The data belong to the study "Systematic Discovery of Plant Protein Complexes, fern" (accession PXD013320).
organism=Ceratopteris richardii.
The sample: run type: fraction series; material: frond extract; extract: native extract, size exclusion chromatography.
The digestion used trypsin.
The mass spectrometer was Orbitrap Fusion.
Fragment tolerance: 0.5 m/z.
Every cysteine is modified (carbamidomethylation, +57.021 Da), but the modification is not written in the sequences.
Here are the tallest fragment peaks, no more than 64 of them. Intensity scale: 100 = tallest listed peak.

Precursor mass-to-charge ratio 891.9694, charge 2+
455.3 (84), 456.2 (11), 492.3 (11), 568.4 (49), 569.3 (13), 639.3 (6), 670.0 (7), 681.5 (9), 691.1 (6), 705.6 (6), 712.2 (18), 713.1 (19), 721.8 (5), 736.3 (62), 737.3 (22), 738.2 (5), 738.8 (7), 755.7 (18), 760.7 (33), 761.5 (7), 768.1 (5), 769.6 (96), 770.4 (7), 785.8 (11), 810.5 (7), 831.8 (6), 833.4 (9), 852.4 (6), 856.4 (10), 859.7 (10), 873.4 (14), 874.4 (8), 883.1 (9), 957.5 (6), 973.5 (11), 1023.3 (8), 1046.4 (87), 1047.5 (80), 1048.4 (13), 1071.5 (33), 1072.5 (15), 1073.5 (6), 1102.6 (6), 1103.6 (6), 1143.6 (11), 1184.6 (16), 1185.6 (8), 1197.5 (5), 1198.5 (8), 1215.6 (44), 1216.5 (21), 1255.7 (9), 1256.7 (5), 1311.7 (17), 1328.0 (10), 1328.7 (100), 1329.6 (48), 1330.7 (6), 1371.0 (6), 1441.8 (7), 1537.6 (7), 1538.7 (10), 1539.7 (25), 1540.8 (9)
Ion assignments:
| m/z | ion |
|---|---|
| 455.3 | y4+ |
| 568.4 | y5+ |
| 681.5 | y6+ |
| 810.5 | y7+ |
| 957.5 | y8+ |
| 1071.5 | y9+ |
| 1184.6 | y10+ |
| 1255.7 | y11+ |
| 1441.8 | y13+ |
| 785.8 | y14++ |
| 973.5 | b9+ |
| 1102.6 | b10+ |
| 1215.6 | b11+ |
| 1328.7 | b12+ |
| 1539.7 | b14+ |
| 1197.5 | b11-H2O+ |
| 1198.5 | b11-NH3+ |
| 1311.7 | b12-NH3+ |
| 883.1 | p-H2O++ |
| 456.2 | y4+ isotope |
| 569.3 | y5+ isotope |
| 1072.5 | y9+ isotope |
| 1185.6 | y10+ isotope |
| 1216.5 | b11+ isotope |
| 1256.7 | y11+ isotope |
| 1329.6 | b12+ isotope |
| 1540.8 | b14+ isotope |
Hits:
#1 LVEADALNM[Oxidation]EIIPNPK, 0.99
Mods: oxidation on M9 | Precursor mass error: +0.5 ppm | Share of listed intensity explained: 47% | Protein: UTP--glucose-1-phosphate uridylyltransferase (KP509_39G026800, A0A8T2PZY5) | Residues: 312-327